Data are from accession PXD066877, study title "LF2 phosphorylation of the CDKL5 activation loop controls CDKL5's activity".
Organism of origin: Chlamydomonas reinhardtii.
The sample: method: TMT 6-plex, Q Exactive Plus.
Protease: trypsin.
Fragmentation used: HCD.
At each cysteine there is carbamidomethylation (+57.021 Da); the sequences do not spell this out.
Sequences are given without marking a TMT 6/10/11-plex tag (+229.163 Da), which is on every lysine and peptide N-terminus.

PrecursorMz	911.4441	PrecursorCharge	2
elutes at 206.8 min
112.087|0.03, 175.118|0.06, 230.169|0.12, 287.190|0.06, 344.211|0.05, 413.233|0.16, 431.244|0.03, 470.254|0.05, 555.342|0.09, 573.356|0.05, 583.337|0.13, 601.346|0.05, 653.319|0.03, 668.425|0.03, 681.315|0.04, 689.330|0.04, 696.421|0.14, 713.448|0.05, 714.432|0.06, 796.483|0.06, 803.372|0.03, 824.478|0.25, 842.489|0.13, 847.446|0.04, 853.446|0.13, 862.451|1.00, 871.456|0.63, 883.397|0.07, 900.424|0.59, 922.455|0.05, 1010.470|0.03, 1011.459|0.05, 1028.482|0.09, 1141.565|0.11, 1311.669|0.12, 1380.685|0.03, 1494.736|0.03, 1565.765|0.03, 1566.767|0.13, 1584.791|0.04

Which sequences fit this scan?
GGS[+79.9663]GLLQPGGGGGGGATGR, 99%

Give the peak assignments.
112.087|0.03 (R-NH3 immonium), 175.118|0.06 (y1), 230.169|0.12 (intact tag), 287.190|0.06 (b1), 344.211|0.05 (b2), 413.233|0.16 (b3-H3PO4), 431.244|0.03 (n/a), 470.254|0.05 (b4-H3PO4), 555.342|0.09 (n/a), 573.356|0.05 (n/a), 583.337|0.13 (b5-H3PO4), 601.346|0.05 (n/a), 653.319|0.03 (a5), 668.425|0.03 (n/a), 681.315|0.04 (b5), 689.330|0.04 (y9), 696.421|0.14 (b6-H3PO4), 713.448|0.05 (n/a), 714.432|0.06 (n/a), 796.483|0.06 (n/a), 803.372|0.03 (y11), 824.478|0.25 (b7-H3PO4), 842.489|0.13 (n/a), 847.446|0.04 (n/a), 853.446|0.13 (n/a), 862.451|1.00 (prec-H3PO4^2), 871.456|0.63 (n/a), 883.397|0.07 (y12-NH3), 900.424|0.59 (y12), 922.455|0.05 (b7), 1010.470|0.03 (y13-H2O), 1011.459|0.05 (y13-NH3), 1028.482|0.09 (y13), 1141.565|0.11 (y14), 1311.669|0.12 (y16), 1380.685|0.03 (y17-H3PO4), 1494.736|0.03 (n/a), 1565.765|0.03 (n/a), 1566.767|0.13 (n/a), 1584.791|0.04 (n/a)

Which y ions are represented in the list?
y1, y9, y11, y12, y13, y14 and y16.

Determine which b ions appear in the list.
b1, b2, b5 and b7.

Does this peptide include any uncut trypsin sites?
No missed cleavages.